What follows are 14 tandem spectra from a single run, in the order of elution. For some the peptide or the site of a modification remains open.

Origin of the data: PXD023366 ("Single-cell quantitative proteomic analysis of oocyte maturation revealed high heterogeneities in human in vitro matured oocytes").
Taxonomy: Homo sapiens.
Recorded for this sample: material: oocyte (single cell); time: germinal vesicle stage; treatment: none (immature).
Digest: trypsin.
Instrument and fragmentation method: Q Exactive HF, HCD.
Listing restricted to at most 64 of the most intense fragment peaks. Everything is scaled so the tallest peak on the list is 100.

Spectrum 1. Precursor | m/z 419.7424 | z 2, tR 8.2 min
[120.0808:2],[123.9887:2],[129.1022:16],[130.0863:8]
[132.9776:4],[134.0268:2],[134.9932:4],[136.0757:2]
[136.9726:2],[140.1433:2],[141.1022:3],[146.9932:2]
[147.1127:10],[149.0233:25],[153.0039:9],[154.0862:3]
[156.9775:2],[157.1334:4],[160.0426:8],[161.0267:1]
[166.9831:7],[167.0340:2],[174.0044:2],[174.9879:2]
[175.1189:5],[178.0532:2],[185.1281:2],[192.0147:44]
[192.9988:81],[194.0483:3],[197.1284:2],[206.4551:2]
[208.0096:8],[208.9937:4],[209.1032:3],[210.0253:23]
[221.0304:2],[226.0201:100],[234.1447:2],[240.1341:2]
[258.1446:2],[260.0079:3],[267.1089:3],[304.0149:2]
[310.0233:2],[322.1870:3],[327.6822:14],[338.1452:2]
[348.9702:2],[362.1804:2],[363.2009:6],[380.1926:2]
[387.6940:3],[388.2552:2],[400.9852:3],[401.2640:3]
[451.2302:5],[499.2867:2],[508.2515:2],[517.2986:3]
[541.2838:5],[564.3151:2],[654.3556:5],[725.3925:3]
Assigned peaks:
ion	m/z
y1	147.1127
y3	388.2552
y4	517.2986
y5	654.3556
y5(2+)	327.6822
y6	725.3925
y6(2+)	363.2009
b2	185.1281
b3	322.1870
b4	451.2302
b5	564.3151
y1-H2O	129.1022
y1-NH3	130.0863
y2-NH3	258.1446
y4-H2O	499.2867
a2	157.1334
First choice: LAHELQK
Estimated confidence: 90%
Theoretical neutral mass: 837.4709 Da
Precursor error: -0.7 ppm
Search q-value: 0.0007
Observed mass: 837.470 Da
Termini: one end was not made by the enzyme
Residues the ladder does not order: none

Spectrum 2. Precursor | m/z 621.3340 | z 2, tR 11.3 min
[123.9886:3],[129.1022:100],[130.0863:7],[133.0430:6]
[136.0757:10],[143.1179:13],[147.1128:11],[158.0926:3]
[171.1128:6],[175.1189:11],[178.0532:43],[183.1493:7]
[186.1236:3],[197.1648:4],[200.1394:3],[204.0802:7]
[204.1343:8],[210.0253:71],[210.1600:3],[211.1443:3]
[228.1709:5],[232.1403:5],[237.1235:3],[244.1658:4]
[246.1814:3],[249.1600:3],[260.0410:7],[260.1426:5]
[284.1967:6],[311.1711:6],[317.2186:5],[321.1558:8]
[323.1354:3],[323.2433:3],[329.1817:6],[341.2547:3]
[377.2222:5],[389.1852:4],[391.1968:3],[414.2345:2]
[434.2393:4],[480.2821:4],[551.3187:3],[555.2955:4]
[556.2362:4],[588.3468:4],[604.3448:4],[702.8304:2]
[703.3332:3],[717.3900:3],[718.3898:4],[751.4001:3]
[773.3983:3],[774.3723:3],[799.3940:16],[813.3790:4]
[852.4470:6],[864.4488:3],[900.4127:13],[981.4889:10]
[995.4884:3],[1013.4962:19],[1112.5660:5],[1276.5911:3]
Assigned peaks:
ion	m/z
y1	147.1128
y2	246.1814
y3	377.2222
y7	813.3790
y8	900.4127
y9	1013.4962
y10	1112.5660
b2	228.1709
b3	341.2547
b8	864.4488
b9	995.4884
y1-H2O	129.1022
y1-NH3	130.0863
b2-H2O	210.1600
b2-NH3	211.1443
b3-H2O	323.2433
b5-H2O(2+)	249.1600
b7-H2O	717.3900
Imm-Y	136.0757
b7-H2O+i	718.3898
First choice: KVISSGYEMVK picked at isotope +1
Estimated confidence: 99%
Theoretical neutral mass: 1239.6533 Da
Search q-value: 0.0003
Observed mass: 1240.653 Da (M+1 peak)
Residues the ladder does not order: S5-E8

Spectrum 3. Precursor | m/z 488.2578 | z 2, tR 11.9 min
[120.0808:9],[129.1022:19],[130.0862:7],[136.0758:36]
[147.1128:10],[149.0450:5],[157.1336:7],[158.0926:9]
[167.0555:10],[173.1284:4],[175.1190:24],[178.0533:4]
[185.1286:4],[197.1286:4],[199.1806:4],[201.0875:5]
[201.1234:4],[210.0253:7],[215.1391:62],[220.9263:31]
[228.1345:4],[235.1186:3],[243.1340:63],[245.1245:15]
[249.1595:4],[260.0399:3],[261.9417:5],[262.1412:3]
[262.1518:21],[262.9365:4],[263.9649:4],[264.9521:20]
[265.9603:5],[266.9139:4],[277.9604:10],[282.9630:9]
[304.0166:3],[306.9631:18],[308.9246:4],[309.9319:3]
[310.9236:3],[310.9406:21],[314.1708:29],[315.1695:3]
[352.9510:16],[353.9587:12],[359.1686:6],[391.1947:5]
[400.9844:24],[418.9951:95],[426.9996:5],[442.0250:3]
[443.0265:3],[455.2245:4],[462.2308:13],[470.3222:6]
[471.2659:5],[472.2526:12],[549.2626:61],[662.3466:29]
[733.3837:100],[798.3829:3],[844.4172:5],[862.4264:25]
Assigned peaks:
ion	m/z
y1	175.1190
y2	262.1518
y3	391.1947
y4	462.2308
y5	549.2626
y6	662.3466
y7	733.3837
y8	862.4264
b2	243.1340
b3	314.1708
y1-NH3	158.0926
y2-NH3	245.1245
y8-H2O	844.4172
a2	215.1391
internal AL-CO	157.1336
internal LS-CO	173.1284
internal AL	185.1286
internal EA	201.0875
internal LS	201.1234
First choice: LEALSAESR
Estimated confidence: 99%
Theoretical neutral mass: 974.5033 Da
Precursor error: -2.3 ppm
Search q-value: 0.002
Observed mass: 974.501 Da
Termini: one end was not made by the enzyme
Residues the ladder does not order: none

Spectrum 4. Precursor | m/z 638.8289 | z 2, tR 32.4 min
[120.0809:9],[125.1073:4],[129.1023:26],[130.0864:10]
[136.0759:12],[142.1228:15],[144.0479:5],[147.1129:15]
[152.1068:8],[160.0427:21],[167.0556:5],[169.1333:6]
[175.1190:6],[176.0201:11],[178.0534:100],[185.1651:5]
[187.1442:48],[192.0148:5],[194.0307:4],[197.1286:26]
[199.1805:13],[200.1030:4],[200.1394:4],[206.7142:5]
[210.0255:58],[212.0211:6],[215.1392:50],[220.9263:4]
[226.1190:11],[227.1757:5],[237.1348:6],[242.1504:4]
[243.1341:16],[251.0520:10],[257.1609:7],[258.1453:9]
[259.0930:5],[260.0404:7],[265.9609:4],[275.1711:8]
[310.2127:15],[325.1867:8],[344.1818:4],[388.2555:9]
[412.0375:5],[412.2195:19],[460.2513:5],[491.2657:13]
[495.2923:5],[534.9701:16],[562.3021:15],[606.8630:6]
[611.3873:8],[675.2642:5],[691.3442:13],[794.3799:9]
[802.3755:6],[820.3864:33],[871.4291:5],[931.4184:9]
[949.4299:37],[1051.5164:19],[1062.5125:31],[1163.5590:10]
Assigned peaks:
ion	m/z
y1	147.1129
y2	275.1711
y3	388.2555
y4	491.2657
y5	562.3021
y6	691.3442
y7	820.3864
y8	949.4299
y9	1062.5125
y10	1163.5590
b2	215.1392
y1-H2O	129.1023
y1-NH3	130.0864
y2-H2O	257.1609
y2-NH3	258.1453
y7-H2O	802.3755
y8-H2O	931.4184
b2-H2O	197.1286
b3-H2O	310.2127
a2	187.1442
internal LQ	242.1504
internal LE	243.1341
internal EE	259.0930
internal TLE	344.1818
First choice: LTLEEEACLQK
Estimated confidence: 99%
Theoretical neutral mass: 1275.6381 Da
Precursor error: +4.1 ppm
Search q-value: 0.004
Observed mass: 1275.643 Da
Residues the ladder does not order: none

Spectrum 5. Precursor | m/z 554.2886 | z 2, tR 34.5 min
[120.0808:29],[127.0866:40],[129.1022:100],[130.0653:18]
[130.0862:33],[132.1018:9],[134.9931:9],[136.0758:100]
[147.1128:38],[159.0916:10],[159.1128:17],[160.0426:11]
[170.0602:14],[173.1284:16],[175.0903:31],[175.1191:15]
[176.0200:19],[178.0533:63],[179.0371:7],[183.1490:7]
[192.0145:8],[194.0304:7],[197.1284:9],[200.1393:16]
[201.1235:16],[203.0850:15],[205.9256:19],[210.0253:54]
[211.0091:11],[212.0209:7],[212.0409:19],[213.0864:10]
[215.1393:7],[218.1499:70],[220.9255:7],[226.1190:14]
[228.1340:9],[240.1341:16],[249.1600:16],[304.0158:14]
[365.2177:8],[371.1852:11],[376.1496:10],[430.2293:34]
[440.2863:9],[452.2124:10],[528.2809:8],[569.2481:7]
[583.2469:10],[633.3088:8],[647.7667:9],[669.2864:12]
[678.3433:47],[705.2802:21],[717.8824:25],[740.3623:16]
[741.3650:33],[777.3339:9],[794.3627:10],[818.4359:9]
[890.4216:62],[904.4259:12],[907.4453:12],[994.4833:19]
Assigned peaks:
ion	m/z
y1	147.1128
y2	218.1499
y4	430.2293
y7	794.3627
y8	907.4453
y9	994.4833
b2	201.1235
b6	678.3433
b8	890.4216
y1-H2O	129.1022
y1-NH3	130.0862
y2-H2O	200.1393
y7-NH3	777.3339
a2	173.1284
First choice: LSLNIDPDAK plus a sodium ion in place of a proton (+21.982 Da), site not determined
Estimated confidence: 90%
Observed mass: 1106.563 Da

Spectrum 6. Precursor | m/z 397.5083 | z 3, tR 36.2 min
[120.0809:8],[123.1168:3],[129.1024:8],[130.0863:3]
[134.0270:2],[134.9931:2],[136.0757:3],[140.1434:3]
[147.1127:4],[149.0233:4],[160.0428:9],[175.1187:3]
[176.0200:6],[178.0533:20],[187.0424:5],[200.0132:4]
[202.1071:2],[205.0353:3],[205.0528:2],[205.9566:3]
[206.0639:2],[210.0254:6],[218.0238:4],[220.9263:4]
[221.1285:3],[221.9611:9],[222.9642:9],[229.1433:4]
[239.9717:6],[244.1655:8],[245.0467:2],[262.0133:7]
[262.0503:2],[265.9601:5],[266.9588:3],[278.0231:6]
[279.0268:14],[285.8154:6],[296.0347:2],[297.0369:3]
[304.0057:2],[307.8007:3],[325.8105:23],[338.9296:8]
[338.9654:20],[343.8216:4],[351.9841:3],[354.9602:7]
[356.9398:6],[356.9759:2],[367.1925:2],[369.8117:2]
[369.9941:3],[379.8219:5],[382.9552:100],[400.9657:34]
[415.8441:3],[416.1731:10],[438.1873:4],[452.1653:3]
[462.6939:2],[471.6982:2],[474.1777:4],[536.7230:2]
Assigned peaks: -
First choice: not identified
Observed mass: 1189.503 Da

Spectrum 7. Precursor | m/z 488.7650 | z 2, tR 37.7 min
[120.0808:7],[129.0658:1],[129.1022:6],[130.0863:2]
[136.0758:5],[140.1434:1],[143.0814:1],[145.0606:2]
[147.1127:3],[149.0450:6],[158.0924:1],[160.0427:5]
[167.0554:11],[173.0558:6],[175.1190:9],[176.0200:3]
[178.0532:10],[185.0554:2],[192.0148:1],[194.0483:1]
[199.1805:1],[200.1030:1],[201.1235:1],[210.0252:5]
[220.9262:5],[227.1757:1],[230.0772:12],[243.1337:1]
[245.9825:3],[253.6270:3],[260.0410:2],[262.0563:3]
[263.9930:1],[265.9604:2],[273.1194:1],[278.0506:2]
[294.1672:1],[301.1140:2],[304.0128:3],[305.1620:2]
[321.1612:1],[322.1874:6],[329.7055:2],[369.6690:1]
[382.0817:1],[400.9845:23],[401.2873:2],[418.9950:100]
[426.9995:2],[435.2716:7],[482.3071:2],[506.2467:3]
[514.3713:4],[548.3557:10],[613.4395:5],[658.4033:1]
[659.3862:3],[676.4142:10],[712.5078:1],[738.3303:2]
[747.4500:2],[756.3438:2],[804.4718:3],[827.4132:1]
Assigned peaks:
ion	m/z
y1	175.1190
y2	322.1874
y3	435.2716
y4	548.3557
y5	676.4142
y6	747.4500
y7	804.4718
b2	173.0558
b3	230.0772
b4	301.1140
y1-NH3	158.0924
y2-NH3	305.1620
y5-NH3	659.3862
a2	145.0606
a4	273.1194
Imm-F	120.0808
First choice: DGGAQLLFR
Estimated confidence: 99%
Theoretical neutral mass: 975.5138 Da
Precursor error: +1.7 ppm
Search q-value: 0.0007
Observed mass: 975.515 Da
Residues the ladder does not order: D1-G2

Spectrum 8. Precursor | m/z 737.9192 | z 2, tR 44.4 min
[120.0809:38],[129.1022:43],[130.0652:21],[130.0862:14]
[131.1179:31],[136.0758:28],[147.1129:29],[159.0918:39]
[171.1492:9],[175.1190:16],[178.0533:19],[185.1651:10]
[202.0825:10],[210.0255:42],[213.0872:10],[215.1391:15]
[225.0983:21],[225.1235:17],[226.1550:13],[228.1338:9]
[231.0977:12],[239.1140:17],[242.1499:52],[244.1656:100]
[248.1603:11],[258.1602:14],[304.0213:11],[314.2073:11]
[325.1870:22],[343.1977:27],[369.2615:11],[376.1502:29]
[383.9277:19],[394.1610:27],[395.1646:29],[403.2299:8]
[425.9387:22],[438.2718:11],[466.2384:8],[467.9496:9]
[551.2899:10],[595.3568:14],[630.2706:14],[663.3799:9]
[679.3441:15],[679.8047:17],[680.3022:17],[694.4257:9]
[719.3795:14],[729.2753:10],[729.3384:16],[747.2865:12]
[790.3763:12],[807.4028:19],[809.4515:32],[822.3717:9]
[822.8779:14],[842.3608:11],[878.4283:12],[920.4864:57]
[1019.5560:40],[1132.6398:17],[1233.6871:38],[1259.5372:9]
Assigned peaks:
ion	m/z
y1	147.1129
y2	248.1603
y5	551.2899
y6	679.3441
y7	807.4028
y8	920.4864
y9	1019.5560
y10	1132.6398
y11	1233.6871
b2	242.1499
b3	343.1977
y1-H2O	129.1022
y1-NH3	130.0862
y7-NH3	790.3763
b2-NH3	225.1235
b3-H2O	325.1870
b4-H2O	438.2718
internal TLV	314.2073
First choice: LQTLVLQQCSITK
Estimated confidence: 99%
Theoretical neutral mass: 1473.8225 Da
Precursor error: +0.9 ppm
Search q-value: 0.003
Observed mass: 1473.824 Da
Residues the ladder does not order: L1-Q2, C9-I11

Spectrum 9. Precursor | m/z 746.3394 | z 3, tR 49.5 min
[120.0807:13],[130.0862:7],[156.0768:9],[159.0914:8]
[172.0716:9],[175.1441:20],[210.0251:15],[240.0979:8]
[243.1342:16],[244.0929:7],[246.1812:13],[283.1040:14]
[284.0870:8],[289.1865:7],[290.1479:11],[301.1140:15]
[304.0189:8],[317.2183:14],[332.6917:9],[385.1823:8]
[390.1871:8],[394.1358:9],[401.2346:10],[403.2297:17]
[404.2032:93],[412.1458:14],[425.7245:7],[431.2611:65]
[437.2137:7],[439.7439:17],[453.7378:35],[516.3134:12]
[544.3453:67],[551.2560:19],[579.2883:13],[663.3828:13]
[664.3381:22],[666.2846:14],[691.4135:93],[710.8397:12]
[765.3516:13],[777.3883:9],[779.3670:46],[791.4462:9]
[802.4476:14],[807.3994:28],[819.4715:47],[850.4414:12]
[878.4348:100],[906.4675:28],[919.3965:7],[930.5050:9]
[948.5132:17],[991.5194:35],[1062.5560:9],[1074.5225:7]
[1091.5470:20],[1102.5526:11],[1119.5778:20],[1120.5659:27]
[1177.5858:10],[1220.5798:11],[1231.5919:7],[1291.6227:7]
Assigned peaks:
ion	m/z
y2	246.1812
y3	317.2183
y8	850.4414
y8(2+)	425.7245
y1-NH3	130.0862
First choice: VSLYC(cam)YDPTNDGTGEM(ox)VAVK picked at isotope +2
Estimated confidence: 35%
Alternatives: SSPSHSTTSGETDPTTIFPC(cam)K (prob. 20%); other (prob. 45%)
Observed mass: 2235.996 Da (M+2 peak)

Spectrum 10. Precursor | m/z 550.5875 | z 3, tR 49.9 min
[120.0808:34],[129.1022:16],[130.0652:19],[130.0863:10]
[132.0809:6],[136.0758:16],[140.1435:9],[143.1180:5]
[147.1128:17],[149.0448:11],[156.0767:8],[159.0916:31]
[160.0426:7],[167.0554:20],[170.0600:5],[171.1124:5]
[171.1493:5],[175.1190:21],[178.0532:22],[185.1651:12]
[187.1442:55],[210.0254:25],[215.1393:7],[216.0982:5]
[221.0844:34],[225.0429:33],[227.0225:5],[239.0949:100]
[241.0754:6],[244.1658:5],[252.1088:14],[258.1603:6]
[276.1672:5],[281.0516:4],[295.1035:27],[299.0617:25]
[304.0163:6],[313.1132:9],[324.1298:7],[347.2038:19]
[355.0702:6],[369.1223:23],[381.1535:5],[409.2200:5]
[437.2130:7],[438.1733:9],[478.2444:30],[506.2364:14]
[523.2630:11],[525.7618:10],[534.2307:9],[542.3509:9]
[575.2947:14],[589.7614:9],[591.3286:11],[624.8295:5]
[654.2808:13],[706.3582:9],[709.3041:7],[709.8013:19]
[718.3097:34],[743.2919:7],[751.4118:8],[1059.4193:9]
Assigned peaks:
ion	m/z
y1	175.1190
y2	276.1672
y3	347.2038
y4	478.2444
y5	591.3286
y6	706.3582
y10(2+)	589.7614
y11(2+)	654.2808
y12(2+)	718.3097
b2	215.1393
b9	1059.4193
y12-H2O(2+)	709.3041
y12-NH3(2+)	709.8013
a2	187.1442
Imm-F	120.0808
First choice: TLQESSFEDIMATR with a sodium ion in place of a proton (+21.982 Da) (unlocalised)
Estimated confidence: 90%
Observed mass: 1648.741 Da

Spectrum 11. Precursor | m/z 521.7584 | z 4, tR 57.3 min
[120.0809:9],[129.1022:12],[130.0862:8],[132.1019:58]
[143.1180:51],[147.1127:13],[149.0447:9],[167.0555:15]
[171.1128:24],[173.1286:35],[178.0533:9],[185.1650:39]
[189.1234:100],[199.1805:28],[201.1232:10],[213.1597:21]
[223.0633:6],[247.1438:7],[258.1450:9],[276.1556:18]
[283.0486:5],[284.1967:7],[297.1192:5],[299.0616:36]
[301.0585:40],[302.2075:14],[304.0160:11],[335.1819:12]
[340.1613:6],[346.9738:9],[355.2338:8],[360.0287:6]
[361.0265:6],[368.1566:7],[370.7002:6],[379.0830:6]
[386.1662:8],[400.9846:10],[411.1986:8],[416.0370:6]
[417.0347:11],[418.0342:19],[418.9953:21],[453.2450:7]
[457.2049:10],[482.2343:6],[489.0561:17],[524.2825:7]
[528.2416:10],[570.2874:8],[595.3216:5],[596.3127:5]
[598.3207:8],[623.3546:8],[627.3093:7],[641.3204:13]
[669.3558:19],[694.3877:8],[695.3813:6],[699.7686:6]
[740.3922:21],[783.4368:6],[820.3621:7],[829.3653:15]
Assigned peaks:
ion	m/z
y1	147.1127
y5	627.3093
y15(2+)	829.3653
y1-H2O	129.1022
y1-NH3	130.0862
y15-H2O(2+)	820.3621
a2	199.1805
First choice: LISLTDENALSGNEELTVK, carrying a calcium ion in place of two protons (+37.947 Da) at an undetermined site
Estimated confidence: 30%
Alternatives: other (prob. 70%)
Observed mass: 2083.004 Da

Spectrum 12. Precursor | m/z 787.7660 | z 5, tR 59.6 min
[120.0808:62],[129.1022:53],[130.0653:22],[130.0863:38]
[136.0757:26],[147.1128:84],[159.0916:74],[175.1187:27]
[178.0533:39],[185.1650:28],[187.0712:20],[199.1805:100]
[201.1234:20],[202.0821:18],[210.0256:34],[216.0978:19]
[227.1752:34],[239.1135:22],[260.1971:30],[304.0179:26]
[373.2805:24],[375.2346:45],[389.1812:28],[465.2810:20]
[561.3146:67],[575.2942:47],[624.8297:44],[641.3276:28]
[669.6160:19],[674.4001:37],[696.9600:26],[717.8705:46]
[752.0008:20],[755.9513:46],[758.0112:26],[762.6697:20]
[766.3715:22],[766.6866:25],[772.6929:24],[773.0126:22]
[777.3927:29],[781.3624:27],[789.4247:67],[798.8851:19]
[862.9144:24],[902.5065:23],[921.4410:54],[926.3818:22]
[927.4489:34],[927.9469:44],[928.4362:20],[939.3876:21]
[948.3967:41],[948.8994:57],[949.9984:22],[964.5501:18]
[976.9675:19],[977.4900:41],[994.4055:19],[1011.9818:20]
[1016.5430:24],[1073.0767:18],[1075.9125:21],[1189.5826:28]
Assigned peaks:
ion	m/z
y1	175.1187
y3	375.2346
y4	561.3146
y5	674.4001
y6	789.4247
y7	902.5065
y10	1189.5826
b11(2+)	641.3276
b14(2+)	798.8851
b15(2+)	862.9144
b17(2+)	976.9675
b18-NH3(2+)	1011.9818
Imm-F	120.0808
Imm-W	159.0916
First choice: NLHTHHFPSPLSNNQEVSAFGEDGEGDDLDLWTVR picked at isotope +1
Estimated confidence: 80%
Alternatives: other (prob. 20%)
Observed mass: 3933.794 Da (M+1 peak)

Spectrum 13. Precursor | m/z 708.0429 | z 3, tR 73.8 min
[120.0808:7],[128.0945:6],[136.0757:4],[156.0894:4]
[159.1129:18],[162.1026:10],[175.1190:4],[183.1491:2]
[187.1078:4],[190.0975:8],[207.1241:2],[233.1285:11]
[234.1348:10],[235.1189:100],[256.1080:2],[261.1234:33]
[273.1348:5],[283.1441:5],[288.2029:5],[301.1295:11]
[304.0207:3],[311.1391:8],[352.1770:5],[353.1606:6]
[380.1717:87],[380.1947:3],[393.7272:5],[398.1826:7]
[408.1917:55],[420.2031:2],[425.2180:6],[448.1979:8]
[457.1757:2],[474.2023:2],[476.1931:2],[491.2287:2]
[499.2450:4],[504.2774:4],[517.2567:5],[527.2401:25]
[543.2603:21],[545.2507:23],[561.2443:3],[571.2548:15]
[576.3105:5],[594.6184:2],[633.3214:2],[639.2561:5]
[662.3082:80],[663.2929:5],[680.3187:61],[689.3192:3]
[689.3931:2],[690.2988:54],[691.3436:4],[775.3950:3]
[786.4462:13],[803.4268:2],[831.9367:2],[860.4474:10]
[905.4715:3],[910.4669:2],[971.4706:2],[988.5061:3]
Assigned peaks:
ion	m/z
y1	175.1190
y5	576.3105
y6	689.3931
y7	786.4462
y7(2+)	393.7272
y14(2+)	775.3950
y15(2+)	831.9367
y16(2+)	905.4715
b8	910.4669
Imm-F	120.0808
First choice: IAQFLSDIPETVPLSTVNR and a sodium ion in place of a proton (+21.982 Da), position not fixed by the fragments
Estimated confidence: 40%
Alternatives: other (prob. 60%)
Observed mass: 2121.107 Da

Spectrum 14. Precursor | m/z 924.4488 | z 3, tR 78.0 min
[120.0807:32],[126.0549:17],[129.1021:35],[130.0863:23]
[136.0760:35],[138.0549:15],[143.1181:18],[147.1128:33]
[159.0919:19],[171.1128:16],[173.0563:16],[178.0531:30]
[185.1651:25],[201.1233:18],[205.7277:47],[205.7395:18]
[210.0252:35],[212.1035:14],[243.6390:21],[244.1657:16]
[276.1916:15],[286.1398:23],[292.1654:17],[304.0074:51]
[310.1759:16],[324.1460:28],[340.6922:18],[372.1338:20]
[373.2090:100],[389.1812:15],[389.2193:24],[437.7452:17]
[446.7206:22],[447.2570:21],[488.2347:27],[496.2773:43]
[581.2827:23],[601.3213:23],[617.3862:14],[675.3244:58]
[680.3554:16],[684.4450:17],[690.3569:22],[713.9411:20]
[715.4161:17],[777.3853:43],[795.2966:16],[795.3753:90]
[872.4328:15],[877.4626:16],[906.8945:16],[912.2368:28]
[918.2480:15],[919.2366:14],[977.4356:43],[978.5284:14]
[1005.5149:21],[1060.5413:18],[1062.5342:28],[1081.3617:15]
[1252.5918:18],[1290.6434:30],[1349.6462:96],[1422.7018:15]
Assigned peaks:
ion	m/z
y1	147.1128
y3	373.2090
y4	488.2347
y5	601.3213
y7	877.4626
y8	978.5284
y10	1252.5918
y11	1349.6462
y11(2+)	675.3244
b2	324.1460
b5	581.2827
b6	680.3554
b7	795.3753
b8(2+)	446.7206
b9	1005.5149
b10	1062.5342
b12	1290.6434
y1-H2O	129.1021
y1-NH3	130.0863
b7-H2O(2+)	389.1812
internal LG-CO	143.1181
internal LG	171.1128
internal PN	212.1035
internal GLD	286.1398
internal PNC(cam)	372.1338
internal PLGLD	496.2773
Imm-Y	136.0760
Imm-W	159.0919
First choice: WHASVVDPLGLDMPNC(cam)TYILDPEK picked at isotope +1
Estimated confidence: 99%
Theoretical neutral mass: 2769.3142 Da
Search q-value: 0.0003
Observed mass: 2770.325 Da (M+1 peak)
Residues the ladder does not order: W1-H2, A3-V5, L11-D12, N15-C16, Y18-I19, P22-E23